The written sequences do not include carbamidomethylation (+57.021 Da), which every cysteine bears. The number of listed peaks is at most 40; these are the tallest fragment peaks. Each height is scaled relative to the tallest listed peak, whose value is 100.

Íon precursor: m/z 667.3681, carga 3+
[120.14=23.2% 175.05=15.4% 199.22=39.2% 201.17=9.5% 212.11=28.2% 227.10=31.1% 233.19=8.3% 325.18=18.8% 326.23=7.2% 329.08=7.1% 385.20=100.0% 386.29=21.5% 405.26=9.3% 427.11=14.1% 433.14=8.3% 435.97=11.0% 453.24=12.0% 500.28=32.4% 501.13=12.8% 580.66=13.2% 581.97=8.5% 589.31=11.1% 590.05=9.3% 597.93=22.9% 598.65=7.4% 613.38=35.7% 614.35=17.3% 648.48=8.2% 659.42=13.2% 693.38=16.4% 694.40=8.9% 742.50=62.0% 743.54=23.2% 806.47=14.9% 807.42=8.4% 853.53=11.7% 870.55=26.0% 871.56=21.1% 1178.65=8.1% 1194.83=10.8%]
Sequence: ILFLDGFPNLQELDPLR (0.99)
Mods: none
Molecular formula: C94H146N22O26
Monoisotopic mass: 1999.0779 Da
Error: +2.3 ppm
Backbone bonds with an ion: 9 of 16
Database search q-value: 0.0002
Protein: Bacterioferritin (bfr, A0A1S1P7U4)
Residues: 62-78
Organism: Methylorubrum extorquens
Measured neutral mass: 1999.082 Da
Peak assignments: 120.14 imm(F); 175.05 y1; 199.22 a2; 227.10 b2; 385.20 y3; 386.29 y3 isotope; 435.97 y7++; 500.28 y4; 501.13 y4 isotope; 597.93 y10++; 613.38 y5; 614.35 y5 isotope; 659.42 b6; 742.50 y6; 743.54 y6 isotope; 806.47 b7; 807.42 b7 isotope; 853.53 y7-NH3; 870.55 y7; 1194.83 y10

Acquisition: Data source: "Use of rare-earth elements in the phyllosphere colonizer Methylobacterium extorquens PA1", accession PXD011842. The sample was taken from Methylorubrum extorquens PA1. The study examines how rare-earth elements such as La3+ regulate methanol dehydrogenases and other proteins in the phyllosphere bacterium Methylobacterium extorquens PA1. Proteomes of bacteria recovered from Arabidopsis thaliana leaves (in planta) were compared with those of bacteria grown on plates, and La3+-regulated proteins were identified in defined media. Conditions of this sample: strain: PA1; material: bacterial cells. Proteolysis was carried out with trypsin. Which instrument and fragmentation? Orbitrap Fusion and HCD. Expect fragment mass errors of up to 0.5 m/z.